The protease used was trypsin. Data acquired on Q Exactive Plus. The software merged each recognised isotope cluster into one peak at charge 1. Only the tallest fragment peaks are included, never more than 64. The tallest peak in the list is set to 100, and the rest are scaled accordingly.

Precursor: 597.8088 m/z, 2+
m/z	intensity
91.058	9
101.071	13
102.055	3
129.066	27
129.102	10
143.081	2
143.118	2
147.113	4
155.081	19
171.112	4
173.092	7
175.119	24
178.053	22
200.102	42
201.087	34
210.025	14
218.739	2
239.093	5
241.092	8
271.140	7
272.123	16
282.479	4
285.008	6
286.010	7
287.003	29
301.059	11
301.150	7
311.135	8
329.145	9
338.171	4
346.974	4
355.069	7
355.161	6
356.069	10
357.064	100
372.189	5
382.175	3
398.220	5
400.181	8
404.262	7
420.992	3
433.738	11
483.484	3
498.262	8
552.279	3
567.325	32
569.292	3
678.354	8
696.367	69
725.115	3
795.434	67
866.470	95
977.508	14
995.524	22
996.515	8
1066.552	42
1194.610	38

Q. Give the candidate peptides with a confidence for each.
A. GAAEAVEYTKR
Match confidence: very strong

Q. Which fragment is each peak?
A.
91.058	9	?
101.071	13	a2
102.055	3	Imm-E
129.066	27	b2
129.102	10	?
143.081	2	internal-AA
143.118	2	internal-AV-CO
147.113	4	?
155.081	19	?
171.112	4	internal-AV
173.092	7	internal-AE-CO
175.119	24	y1
178.053	22	?
200.102	42	b3
201.087	34	internal-AE
210.025	14	?
218.739	2	?
239.093	5	?
241.092	8	?
271.140	7	?
272.123	16	internal-AAE
282.479	4	?
285.008	6	?
286.010	7	?
287.003	29	?
301.059	11	?
301.150	7	a4
311.135	8	b4-H2O
329.145	9	b4
338.171	4	?
346.974	4	?
355.069	7	?
355.161	6	?
356.069	10	?
357.064	100	?
372.189	5	a5
382.175	3	b5-H2O
398.220	5	y6²⁺
400.181	8	b5
404.262	7	y3
420.992	3	?
433.738	11	y7²⁺
483.484	3	?
498.262	8	y8²⁺
552.279	3	?
567.325	32	y4
569.292	3	y10²⁺
678.354	8	y5-H2O
696.367	69	y5
725.115	3	?
795.434	67	y6
866.470	95	y7
977.508	14	y8-H2O
995.524	22	?
996.515	8	?
1066.552	42	y9
1194.610	38	precursor

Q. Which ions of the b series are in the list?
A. b2, b3, b4 and b5.